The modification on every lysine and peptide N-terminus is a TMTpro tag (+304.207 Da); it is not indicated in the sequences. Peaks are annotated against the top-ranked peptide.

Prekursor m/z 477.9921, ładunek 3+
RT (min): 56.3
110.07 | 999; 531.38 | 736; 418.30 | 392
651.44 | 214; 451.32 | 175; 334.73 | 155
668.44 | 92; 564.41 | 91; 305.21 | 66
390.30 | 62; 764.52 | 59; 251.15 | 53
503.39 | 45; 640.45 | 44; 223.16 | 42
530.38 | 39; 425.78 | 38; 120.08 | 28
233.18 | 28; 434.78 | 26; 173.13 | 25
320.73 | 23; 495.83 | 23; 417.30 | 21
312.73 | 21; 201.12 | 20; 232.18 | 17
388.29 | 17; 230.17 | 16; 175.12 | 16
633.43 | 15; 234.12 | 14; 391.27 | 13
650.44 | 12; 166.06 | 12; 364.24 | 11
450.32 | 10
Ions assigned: 451.32: y1 +K; 564.41: y2 +L; 651.44: y3 +S; 764.52: y4 +L; 418.30: b1 +L; 531.38: b2 +L; 668.44: b3 +H; 334.73: b3²⁺; 391.27: b4²⁺ +L; 434.78: b5²⁺ +S; 633.43: y3-H2O; 650.44: b3-H2O; 425.78: b5-H2O²⁺; 390.30: a1; 503.39: a2; 640.45: a3; 173.13: int LS-CO; 201.12: int LS; 223.16: int LH-CO; 251.15: int LH; 364.24: int LHL; 110.07: imm(H); 305.21: tag ion
Assignment: LLHLSLK
Certainty: high
Other contenders: LIHLSLK, very low
The sequence fits with Ile and with Leu.
Molecular formula: C55[13C]14H120N12[15N]4O15
Calculated mass: 1430.9470 Da
Error: +5.2 ppm
Matched intensity: 92%
Stretches of unproven order: none

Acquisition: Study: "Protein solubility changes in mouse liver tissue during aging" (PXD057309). The sample material stems from Mus musculus. Liver fractions run on short gels, in-gel trypsin digestion, TMT 18-plex labelling, pooled, basic pH reverse-phase offline fractionation, nano C18 acidic LC-MS/MS (90 min) in data-dependent HCD mode. Conditions of this sample: run type: fraction series; material: liver; fraction: 22. The digestion used trypsin. Instrument: Orbitrap Exploris 480; fragmentation: HCD.